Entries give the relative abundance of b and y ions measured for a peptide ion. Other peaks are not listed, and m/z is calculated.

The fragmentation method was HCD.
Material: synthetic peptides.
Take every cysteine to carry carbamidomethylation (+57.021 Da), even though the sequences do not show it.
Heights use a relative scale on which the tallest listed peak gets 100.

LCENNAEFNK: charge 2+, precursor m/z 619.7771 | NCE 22
[563.235,100] [y9^2+]
[965.432,96] [y8]
[274.122,91] [b2]
[408.224,28] [y3]
[836.390,28] [y7]
[261.156,22] [y2]
[537.267,21] [y4]
[403.165,16] [b3]
[608.304,16] [y5]
[1125.463,13] [y9]
[722.347,11] [y6]
[147.113,11] [y1]
[631.250,8] [b5]
[831.330,7] [b7]
[702.288,7] [b6]
[517.208,6] [b4]
[978.399,4] [b8]
[1092.442,3] [b9]
[483.220,1] [y8^2+]

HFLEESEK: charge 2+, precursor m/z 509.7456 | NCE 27
[734.357,100] [y6]
[881.425,96] [y7]
[285.135,83] [b2]
[147.113,27] [y1]
[872.378,22] [b7]
[363.187,21] [y3]
[656.304,15] [b5]
[621.273,15] [y5]
[492.230,15] [y4]
[527.261,13] [b4]
[743.336,9] [b6]
[398.219,8] [b3]
[276.155,6] [y2]
[372.172,1] [b6^2+]
[441.216,1] [y7^2+]

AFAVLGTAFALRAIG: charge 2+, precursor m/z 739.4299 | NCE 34
[290.150,100] [b3]
[976.557,100] [y10]
[219.113,63] [b2]
[1089.641,57] [y11]
[747.451,25] [y7]
[389.218,23] [b4]
[818.488,20] [y8]
[919.536,18] [y9]
[600.383,12] [y6]
[1188.710,11] [y12]
[416.262,10] [y4]
[1259.747,9] [y13]
[1289.736,6] [b13]
[529.346,5] [y5]
[502.302,4] [b5]
[1218.699,3] [b12]
[559.324,2] [b6]
[189.123,2] [y2]

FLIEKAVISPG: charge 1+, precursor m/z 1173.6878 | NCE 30
[702.419,100] [b6]
[801.487,78] [b7]
[261.160,45] [b2]
[914.571,38] [b8]
[503.286,26] [b4]
[1001.603,25] [b9]
[631.381,23] [b5]
[374.244,21] [b3]
[671.409,8] [y7]